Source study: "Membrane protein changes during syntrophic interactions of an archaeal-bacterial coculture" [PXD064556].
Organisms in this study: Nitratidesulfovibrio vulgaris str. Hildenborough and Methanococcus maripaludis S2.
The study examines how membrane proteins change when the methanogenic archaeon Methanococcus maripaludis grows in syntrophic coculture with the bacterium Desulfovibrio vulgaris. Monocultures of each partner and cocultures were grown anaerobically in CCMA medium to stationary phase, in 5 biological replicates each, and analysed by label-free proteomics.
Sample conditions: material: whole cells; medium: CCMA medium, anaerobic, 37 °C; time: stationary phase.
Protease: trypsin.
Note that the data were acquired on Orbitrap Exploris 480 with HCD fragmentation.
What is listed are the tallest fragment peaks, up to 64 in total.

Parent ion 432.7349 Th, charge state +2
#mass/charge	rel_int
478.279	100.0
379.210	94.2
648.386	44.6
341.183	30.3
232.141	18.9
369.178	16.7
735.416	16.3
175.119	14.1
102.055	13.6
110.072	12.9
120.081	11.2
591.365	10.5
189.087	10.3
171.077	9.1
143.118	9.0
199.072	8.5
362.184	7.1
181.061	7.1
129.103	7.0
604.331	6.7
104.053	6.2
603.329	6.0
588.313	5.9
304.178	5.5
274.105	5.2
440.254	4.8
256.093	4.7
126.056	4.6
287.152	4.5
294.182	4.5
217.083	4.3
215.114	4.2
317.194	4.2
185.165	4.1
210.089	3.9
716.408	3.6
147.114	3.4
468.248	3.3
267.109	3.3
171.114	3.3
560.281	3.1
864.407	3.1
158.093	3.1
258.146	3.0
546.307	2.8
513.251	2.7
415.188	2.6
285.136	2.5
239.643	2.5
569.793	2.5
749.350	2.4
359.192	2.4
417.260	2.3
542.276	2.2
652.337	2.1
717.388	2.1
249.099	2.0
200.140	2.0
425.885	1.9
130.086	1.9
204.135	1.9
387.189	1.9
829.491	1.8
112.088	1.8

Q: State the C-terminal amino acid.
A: It is arginine (R).

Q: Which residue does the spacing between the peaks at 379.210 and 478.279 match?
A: The observed gap, 99.069, agrees with the residue mass of valine (V), 99.068.

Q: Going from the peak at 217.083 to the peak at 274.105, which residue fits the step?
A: The distance between the peaks is 57.022, which fits the residue mass of glycine (G), 57.021.

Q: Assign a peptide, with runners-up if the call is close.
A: ESGLVFGR
Confidence: firm, 99%

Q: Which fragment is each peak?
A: {"a1": 102.055, "immonium R-NH3": 112.088, "immonium F": 120.081, "internal GL-CO": 143.118, "y1-NH3": 158.093, "internal GL": 171.114, "y1": 175.119, "a2": 189.087, "b2-H2O": 199.072, "y2-NH3": 215.114, "b2": 217.083, "y2": 232.141, "y4 2+": 239.643, "b3-H2O": 256.093, "internal SGL": 258.146, "b3": 274.105, "a4": 359.192, "y3-NH3": 362.184, "b4-H2O": 369.178, "y3": 379.210, "b4": 387.189, "b5-H2O": 468.248, "y4": 478.279, "y5": 591.365, "y6": 648.386, "y7": 735.416}

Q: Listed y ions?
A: y1, y2, y3, y4, y5, y6 and y7.

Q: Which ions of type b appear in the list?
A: b2, b3 and b4.

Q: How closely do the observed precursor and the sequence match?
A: The calculated m/z comes out at 432.7323, for an error of +5.9 ppm.

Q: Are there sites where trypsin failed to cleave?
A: Zero.